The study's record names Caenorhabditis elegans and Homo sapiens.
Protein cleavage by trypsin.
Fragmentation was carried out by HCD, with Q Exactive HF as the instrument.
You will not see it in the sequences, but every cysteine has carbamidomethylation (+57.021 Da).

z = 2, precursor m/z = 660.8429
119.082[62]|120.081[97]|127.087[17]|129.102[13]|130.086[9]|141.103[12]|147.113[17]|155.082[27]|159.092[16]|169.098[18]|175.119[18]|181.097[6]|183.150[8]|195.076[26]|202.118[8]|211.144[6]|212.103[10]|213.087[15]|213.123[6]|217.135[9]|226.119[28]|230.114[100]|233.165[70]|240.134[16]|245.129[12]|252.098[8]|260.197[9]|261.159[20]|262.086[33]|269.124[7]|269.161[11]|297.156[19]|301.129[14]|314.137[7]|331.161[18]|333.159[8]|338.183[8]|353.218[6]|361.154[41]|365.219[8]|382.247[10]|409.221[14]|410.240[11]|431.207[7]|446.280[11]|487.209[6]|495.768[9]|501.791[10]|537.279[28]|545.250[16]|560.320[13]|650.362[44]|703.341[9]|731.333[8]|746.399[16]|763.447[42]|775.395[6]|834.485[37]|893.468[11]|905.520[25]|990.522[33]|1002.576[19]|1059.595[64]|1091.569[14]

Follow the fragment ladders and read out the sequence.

From precursor m/z 660.8429 and charge 2+, the neutral mass comes to 1319.671 Da.

The y ions, taken from the C-terminus, build up from water plus a proton (19.018):
y1 147.113: +128.095 = K
y2 260.197: +113.084 = L/I
y3 446.280: +186.083 = W
y4 560.320: +114.040 = N
y5 746.399: +186.079 = W
y6 893.468: +147.069 = F
y7 990.522: +97.054 = P
y8 1091.569: +101.047 = T
Going from the last y ion to the whole peptide (MH+): 229.11 = a gap that fits Q + T (order open)

b series read N-terminus first; origin at a proton (1.007):
b2 230.114: +229.107 = a gap that fits Q + T (order open)
b3 331.161: +101.047 = T

Together the steps give [229.107 Da]TPFWNWLK, with each open stretch written as its mass. L = Leu or Ile.

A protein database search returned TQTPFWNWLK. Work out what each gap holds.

- TQ: calculated 229.106, observed 229.107
Calculated mass 1319.666 Da; observed 1319.671 Da.

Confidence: 0.99
Peak identities: 120.081 [Imm-F], 129.102 [y1-18], 130.086 [y1-17], 147.113 [y1], 159.092 [Imm-W], 202.118 [a2], 212.103 [b2-18], 213.087 [b2-17], 230.114 [b2], 260.197 [y2], 314.137 [b3-17], 331.161 [b3], 431.207 [PFW internal], 446.280 [y3], 487.209 [WNW internal], 495.768 [y7^2], 537.279 [y8-18^2], 545.250 [PFWN internal], 560.320 [y4], 731.333 [PFWNW internal], 746.399 [y5], 893.468 [y6], 990.522 [y7], 1091.569 [y8]